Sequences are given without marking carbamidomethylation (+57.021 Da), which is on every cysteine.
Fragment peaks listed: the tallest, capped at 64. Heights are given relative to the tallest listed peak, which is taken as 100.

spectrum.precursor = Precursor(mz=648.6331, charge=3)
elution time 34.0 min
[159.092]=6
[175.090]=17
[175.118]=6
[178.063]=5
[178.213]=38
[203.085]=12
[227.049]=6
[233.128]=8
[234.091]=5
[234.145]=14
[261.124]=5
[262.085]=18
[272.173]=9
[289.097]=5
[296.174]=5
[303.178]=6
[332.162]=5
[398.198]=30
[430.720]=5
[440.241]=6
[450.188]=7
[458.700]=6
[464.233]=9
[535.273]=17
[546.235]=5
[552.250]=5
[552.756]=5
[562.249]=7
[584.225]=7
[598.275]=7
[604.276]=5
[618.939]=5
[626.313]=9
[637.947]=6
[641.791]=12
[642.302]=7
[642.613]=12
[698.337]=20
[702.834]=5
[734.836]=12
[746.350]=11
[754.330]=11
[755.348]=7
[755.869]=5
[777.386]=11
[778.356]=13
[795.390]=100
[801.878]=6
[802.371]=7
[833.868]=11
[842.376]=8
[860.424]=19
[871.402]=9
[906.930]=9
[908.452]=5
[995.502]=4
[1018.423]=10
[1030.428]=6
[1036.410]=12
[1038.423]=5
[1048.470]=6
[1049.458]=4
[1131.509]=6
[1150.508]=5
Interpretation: MATNQKDCSLPYATESK
Est. probability: 0.99
Alternatives: nothing close
Chemical formula: C80H130N22O30S2
Error: +0.5 ppm
Intensity explained: 47%
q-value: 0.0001
Protein match: Fibulin-1 (FBLN1, F6PLV7)
Position in protein: 43-59
Protein's organism: Macaca mulatta
Stretches of unproven order: T3-Q5, K6-C8, T14-E15, S16-K17
Fragment matches: 795.390: y7 | 398.198: y7++ | 698.337: y6 | 175.090: a2 | 535.273: y5 | 234.145: y2 | 778.356: y7-NH3 | 203.085: b2 | 1036.410: b9 | 777.386: y7-H2O | 464.233: y4 | 871.402: y15++ | 906.930: y16++ | 233.128: PY-CO internal | 755.348: y13-NH3++ | 562.249: PYATE internal | 546.235: b5 | 332.162: PYA internal | 261.124: PY internal | 995.502: y9

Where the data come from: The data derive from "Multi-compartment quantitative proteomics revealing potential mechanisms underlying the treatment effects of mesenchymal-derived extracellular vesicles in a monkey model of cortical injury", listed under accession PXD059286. In terms of species, the sample is from Macaca mulatta. Sample details: material: depleted plasma; health: cortical injury of primary motor cortex; time: 14 days after injury (before second infusion). enzyme=trypsin. Measured on Orbitrap Fusion Lumos (HCD).